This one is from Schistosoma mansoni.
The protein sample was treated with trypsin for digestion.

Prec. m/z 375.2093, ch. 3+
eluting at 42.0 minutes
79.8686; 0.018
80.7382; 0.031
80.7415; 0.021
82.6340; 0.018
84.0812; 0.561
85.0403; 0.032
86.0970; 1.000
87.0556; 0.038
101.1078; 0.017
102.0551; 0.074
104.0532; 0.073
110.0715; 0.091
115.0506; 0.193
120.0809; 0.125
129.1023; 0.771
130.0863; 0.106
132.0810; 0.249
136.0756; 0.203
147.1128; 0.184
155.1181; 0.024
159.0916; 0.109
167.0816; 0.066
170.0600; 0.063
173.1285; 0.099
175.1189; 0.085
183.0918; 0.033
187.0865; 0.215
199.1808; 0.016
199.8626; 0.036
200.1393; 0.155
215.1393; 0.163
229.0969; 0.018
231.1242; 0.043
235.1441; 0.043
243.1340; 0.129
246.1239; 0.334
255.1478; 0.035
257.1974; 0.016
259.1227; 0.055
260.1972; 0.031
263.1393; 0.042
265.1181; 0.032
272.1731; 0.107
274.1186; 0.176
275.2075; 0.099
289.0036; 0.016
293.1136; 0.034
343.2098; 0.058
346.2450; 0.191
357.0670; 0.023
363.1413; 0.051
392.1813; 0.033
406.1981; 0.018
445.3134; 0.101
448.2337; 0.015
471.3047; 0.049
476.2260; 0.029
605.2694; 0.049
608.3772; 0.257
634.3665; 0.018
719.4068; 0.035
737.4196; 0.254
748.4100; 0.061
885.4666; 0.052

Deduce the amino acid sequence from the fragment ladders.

Charge 3+ and m/z 375.2093 put the neutral mass of the precursor at 1122.606 Da.

For the y series, read from the C-terminus and start from water plus a proton (19.018):
y1 147.1128: +128.0950 = K
y2 275.2075: +128.0947 = K
y3 346.2450: +71.0375 = A
y4 445.3134: +99.0684 = V
y5 608.3772: +163.0638 = Y
y6 737.4196: +129.0424 = E
From the final y ion to the full peptide (MH+): 386.19 = an unread stretch

Reading, N- to C-terminus: (386.19 Da)EYVAKK (unresolved stretches are given as masses).

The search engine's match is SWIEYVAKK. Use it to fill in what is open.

386.19 = SWI (calculated 386.195)
Total: 1122.607 Da calculated, 1122.606 Da from the precursor.

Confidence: firm, 98%
Explained peaks:
84.0812	immonium K-NH3
86.0970	immonium L/I
101.1078	immonium K
102.0551	immonium E
129.1023	y1-H2O
130.0863	y1-NH3
136.0756	immonium Y
147.1128	y1
159.0916	immonium W
200.1393	internal-AK
215.1393	internal-IE-CO
235.1441	internal-YV-CO
243.1340	internal-IE
246.1239	a2
257.1974	y2-H2O
263.1393	internal-YV
265.1181	internal-EY-CO
274.1186	b2
275.2075	y2
293.1136	internal-EY
346.2450	y3
392.1813	internal-EYV
406.1981	internal-IEY
445.3134	y4
608.3772	y5
719.4068	y6-H2O
737.4196	y6